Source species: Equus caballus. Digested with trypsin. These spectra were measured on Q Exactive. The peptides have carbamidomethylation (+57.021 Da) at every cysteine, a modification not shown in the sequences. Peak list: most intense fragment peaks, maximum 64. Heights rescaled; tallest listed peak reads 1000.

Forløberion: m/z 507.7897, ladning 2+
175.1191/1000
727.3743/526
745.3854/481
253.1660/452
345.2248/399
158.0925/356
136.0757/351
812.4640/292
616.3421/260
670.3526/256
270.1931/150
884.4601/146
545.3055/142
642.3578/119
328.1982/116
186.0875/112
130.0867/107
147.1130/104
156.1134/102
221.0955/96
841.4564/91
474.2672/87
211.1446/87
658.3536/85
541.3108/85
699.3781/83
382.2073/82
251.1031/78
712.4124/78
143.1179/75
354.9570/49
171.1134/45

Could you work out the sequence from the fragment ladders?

With a charge of 2+, the precursor at m/z 507.7897 amounts to 1013.565 Da as a neutral molecule.

y series, read from the C-terminus, starting from water plus a proton (19.018):
y1 175.1191: +156.1013 = R
y3 345.2248: +170.1057 = possibly A + V, or G + L/I (order not shown)
y4 474.2672: +129.0424 = E
y5 545.3055: +71.0383 = A
y6 616.3421: +71.0366 = A
y7 745.3854: +129.0433 = E
Last y ion to whole peptide (MH+): 269.19 = possibly L/I + R (order not shown)

The b ions, taken from the N-terminus, build up from a proton (1.007):
b2 270.1931: +269.1858 = possibly L/I + R (order not shown)
b? 541.3108: +271.1177 = possibly D + R (order not shown)
b? 670.3526: +129.0418 = E
b? 727.3743: +57.0217 = G
From the final b ion to the full peptide (MH+, water subtracted): 269.19 = possibly L/I + R (order not shown)

b 727.3743 plus y 175.1191 differs from the neutral mass plus two protons by 113.09 = L/I

Reading, N- to C-terminus: <269.1858>EAAEGLR (unresolved stretches are given as masses). Each L may be isoleucine.

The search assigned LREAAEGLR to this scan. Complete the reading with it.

LR weighs 269.185, for the gap of 269.1858.
The peptide's calculated mass is 1013.562 Da.

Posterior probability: 99%
Peaks accounted for:
175.1191,y1
345.2248,y3
474.2672,y4
545.3055,y5
616.3421,y6
745.3854,y7
270.1931,b2
541.3108,b5
670.3526,b6
727.3743,b7
158.0925,y1-NH3
328.1982,y3-NH3
884.4601,y8-NH3
253.1660,b2-NH3
382.2073,b3-NH3
642.3578,a6
699.3781,a7
143.1179,GL-CO internal
171.1134,GL internal